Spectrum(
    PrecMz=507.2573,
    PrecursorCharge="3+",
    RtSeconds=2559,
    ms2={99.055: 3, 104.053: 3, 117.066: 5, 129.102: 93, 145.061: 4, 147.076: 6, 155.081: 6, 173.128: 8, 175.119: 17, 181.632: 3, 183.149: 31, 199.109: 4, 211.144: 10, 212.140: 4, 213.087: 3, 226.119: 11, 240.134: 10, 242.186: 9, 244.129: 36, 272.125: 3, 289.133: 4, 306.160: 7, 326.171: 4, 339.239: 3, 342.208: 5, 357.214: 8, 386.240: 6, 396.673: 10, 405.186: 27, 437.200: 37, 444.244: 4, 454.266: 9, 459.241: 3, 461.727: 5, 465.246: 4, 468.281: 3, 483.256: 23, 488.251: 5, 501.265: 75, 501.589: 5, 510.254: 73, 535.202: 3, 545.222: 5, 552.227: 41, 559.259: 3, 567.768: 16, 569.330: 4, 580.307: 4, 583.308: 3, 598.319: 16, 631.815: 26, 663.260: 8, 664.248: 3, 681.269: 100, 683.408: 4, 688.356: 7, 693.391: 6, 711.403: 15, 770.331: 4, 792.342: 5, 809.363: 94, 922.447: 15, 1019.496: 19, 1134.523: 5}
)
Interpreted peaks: 104.053 [imm M]; 117.066 [a2+]; 145.061 [b2+]; 175.119 [y1+]; 183.149 [PI-CO internal]; 211.144 [PI internal]; 213.087 [DP internal]; 240.134 [b3-H2O+]; 242.186 [IK internal]; 244.129 [KD internal]; 289.133 [y2-NH3+]; 306.160 [y2+]; 326.171 [DPI internal]; 339.239 [PIK internal]; 357.214 [IKD internal]; 386.240 [b4+]; 396.673 [y6-NH3++]; 405.186 [y6++]; 437.200 [y3+]; 444.244 [SIKD internal]; 454.266 [IKDP internal]; 459.241 [y11+++]; 461.727 [y7++]; 468.281 [PIKE internal]; 483.256 [b5-H2O+]; 488.251 [y12+++]; 501.265 [b5+]; 510.254 [y8++]; 535.202 [y4-NH3+]; 552.227 [y4+]; 559.259 [y9-NH3++]; 567.768 [y9++]; 580.307 [b6-H2O+]; 583.308 [PIKED internal]; 598.319 [b6+]; 631.815 [y10++]; 663.260 [y5-H2O+]; 664.248 [y5-NH3+]; 681.269 [y5+]; 683.408 [a7+]; 688.356 [y11++]; 693.391 [b7-H2O+]; 711.403 [b7+]; 792.342 [y6-NH3+]; 809.363 [y6+]; 922.447 [y7+]; 1019.496 [y8+]; 1134.523 [y9+]
Candidate: GSIKDPIKEDMMR (99%)
Modified residues: none; Mass error: -2.2 ppm; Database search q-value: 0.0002; Order not fixed by the main ion series: none

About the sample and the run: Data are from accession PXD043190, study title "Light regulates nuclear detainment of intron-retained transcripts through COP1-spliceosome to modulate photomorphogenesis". Sample from Arabidopsis thaliana. The sample: genotype: DCS3 overexpression (HA tag); treatment: immunoprecipitation bait DCS3 (HA tag). The proteins were cleaved with trypsin. The fragmentation method was HCD, and the measurements were made on Orbitrap Fusion.